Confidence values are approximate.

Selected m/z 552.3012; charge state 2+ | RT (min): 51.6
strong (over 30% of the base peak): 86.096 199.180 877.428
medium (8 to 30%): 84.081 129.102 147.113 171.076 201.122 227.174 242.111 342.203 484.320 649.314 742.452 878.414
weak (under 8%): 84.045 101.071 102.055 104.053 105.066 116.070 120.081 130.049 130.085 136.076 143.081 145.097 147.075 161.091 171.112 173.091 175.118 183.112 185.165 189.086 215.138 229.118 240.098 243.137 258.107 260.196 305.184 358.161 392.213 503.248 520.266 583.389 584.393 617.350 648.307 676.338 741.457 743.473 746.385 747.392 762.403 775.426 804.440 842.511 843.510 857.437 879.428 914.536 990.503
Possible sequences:
- LLDLEQSSAK - very strong
Modified residues: none | Calculated monoisotopic mass: 1102.5870 Da | Error: +0.8 ppm | Explained intensity: 61% | Backbone bonds with an ion: 8 of 9 | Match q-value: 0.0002 | Source protein: Protein CASP (COY1, P34237) | Precursor neutral mass: 1102.588 Da
Identified fragments: 147.113 is y1, 305.184 is y3, 392.213 is y4, 520.266 is y5, 649.314 is y6, 762.403 is y7, 877.428 is y8, 990.503 is y9, 227.174 is b2, 342.203 is b3, 129.102 is y1-18, 130.085 is y1-17, 201.122 is y2-17, 503.248 is y5-17, 199.180 is a2, 229.118 is internal-LD, 240.098 is internal-EQ-18, 258.107 is internal-EQ, 358.161 is internal-DLE, 84.045 is imm. E-18, 84.081 is imm. K-17, 86.096 is imm. L/I, 101.071 is imm. Q, 102.055 is imm. E

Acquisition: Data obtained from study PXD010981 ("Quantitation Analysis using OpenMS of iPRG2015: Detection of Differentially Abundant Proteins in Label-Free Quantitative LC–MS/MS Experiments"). Sample origin: Saccharomyces cerevisiae. Sample details: strain: S288c (ATCC 204508); material: tryptic digest of whole cells with spiked-in protein digests; spike-in mixture: sample 1. Digest: trypsin. Recorded with HCD fragmentation (instrument: Q Exactive).